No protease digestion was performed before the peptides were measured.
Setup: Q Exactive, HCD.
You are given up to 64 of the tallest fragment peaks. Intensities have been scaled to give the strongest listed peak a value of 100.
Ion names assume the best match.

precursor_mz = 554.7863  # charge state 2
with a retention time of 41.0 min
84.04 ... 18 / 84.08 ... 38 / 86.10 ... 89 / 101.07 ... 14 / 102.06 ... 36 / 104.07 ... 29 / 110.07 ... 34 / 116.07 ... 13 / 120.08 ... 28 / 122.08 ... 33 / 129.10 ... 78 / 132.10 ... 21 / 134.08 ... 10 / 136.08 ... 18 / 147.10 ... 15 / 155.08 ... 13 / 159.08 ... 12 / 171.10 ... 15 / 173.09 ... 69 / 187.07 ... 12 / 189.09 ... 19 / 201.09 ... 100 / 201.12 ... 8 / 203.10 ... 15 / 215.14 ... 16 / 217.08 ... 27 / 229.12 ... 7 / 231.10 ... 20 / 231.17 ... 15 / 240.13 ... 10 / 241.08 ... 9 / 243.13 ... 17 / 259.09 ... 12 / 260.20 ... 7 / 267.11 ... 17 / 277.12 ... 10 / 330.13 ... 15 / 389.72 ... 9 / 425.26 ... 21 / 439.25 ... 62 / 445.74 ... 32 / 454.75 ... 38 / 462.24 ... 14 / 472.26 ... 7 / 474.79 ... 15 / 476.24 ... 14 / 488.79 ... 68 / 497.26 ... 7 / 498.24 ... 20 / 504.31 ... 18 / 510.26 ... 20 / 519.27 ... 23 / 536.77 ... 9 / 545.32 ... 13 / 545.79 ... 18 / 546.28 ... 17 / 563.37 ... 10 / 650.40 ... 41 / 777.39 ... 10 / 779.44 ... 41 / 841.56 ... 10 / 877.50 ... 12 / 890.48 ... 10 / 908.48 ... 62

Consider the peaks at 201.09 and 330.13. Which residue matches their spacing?
A residue mass of 129.04, that of glutamate (E), matches the observed gap of 129.04.

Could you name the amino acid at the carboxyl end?
Leucine or isoleucine, symbol L/I.

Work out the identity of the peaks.
132.10 y1, 260.20 y2, 563.37 y4, 650.40 y5, 779.44 y6, 908.48 y7, 454.75 y7^2, 519.27 y8^2, 201.09 b2, 330.13 b3, 890.48 y7-H2O, 445.74 y7-H2O^2, 510.26 y8-H2O^2, 173.09 a2, 545.79 prec-H2O^2, 546.28 prec-NH3^2, 189.09 ES-CO internal, 217.08 ES internal, 231.10 EE-CO internal, 241.08 EE-H2O internal, 259.09 EE internal, 84.04 immonium E-H2O, 84.08 immonium K-NH3, 86.10 immonium L/I, 102.06 immonium E, 120.08 immonium F

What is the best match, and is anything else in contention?
AEEESFRKL
Est. probability: 99%

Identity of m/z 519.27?
At m/z 519.27: y8^2, corresponding to the last 8 residues (EEESFRKL), charge 2+.

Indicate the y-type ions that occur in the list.
y1, y2, y4, y5, y6, y7 and y8.

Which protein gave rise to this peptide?
Reticulocalbin-2 (RCN2, Q14257), residues 142 to 150.